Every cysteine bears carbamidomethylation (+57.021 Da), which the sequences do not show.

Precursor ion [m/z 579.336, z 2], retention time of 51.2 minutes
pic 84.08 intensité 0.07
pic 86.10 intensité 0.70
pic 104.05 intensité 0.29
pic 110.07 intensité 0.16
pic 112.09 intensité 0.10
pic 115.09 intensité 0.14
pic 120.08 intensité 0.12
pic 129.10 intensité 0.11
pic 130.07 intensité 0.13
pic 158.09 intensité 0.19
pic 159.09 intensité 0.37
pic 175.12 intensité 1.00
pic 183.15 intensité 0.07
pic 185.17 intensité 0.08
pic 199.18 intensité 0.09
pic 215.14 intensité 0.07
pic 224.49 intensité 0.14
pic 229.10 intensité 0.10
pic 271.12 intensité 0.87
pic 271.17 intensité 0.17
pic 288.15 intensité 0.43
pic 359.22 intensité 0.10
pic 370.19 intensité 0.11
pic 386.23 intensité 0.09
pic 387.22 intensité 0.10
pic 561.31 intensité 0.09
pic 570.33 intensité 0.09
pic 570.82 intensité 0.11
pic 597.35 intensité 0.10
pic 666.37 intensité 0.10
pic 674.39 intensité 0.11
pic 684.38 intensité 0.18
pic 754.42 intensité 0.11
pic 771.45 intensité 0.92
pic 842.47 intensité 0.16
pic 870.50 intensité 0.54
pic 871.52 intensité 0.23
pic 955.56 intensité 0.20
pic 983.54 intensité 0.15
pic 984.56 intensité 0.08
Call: MRVPLSWLR
Conf.: very high, 99%
Close rivals: -
Calculated mass: 1156.6539 Da
Share of listed intensity explained: 81%
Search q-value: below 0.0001
Protein match: Phenylalanine--tRNA ligase beta subunit (pheT, A0ABY6I5A8)
Position in protein: 1-9
Protein's organism: Streptomyces peucetius
Order not shown by the fragments: M1-R2, W7-L8
Peak annotations: {"y(1)": 175.12, "y(6)": 771.45, "b(2)-NH3": 271.12, "imm(L/I)": 86.10, "y(7)": 870.50, "b(2)": 288.15, "imm(W)": 159.09, "imm(M)": 104.05, "a(8)": 955.56, "y(1)-NH3": 158.09, "b(6)": 684.38, "y(2)-NH3": 271.17, "b(8)": 983.54, "b(3)-NH3": 370.19, "y(5)": 674.39, "y(6)-NH3": 754.42, "precursor-NH3^2+": 570.82, "imm(R-NH3)": 112.09, "b(5)": 597.35, "a(3)": 359.22, "b(6)-H2O": 666.37, "b(3)": 387.22, "precursor-H2O^2+": 570.33, "y(4)": 561.31, "y(6)^2+": 386.23}

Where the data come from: The sample was prepared from Streptomyces peucetius subsp. caesius. Digestion of the proteins employed trypsin. Tandem mass spectra were obtained on Q Exactive HF by means of HCD fragmentation.